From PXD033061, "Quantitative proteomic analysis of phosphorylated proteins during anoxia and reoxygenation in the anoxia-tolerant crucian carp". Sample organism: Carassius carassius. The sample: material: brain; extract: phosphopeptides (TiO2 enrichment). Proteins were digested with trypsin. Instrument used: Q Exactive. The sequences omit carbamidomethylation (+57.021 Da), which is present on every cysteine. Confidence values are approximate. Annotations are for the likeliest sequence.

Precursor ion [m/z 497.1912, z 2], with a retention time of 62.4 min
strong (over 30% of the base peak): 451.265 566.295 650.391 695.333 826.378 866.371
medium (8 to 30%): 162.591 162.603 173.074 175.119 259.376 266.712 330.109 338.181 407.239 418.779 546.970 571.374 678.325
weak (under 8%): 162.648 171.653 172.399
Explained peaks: {"175.119": "y1+", "330.109": "b3-H3PO4+", "338.181": "y2+", "451.265": "y3+", "566.295": "y4+", "695.333": "y5+", "826.378": "y6+"}
Leading candidate: S(+79.97)MEDLYR, probability 99%
Modifications: phosphorylation on S1 | Formula: C38H61N10O17PS | Error: +0.4 ppm | Share of listed intensity explained: 53%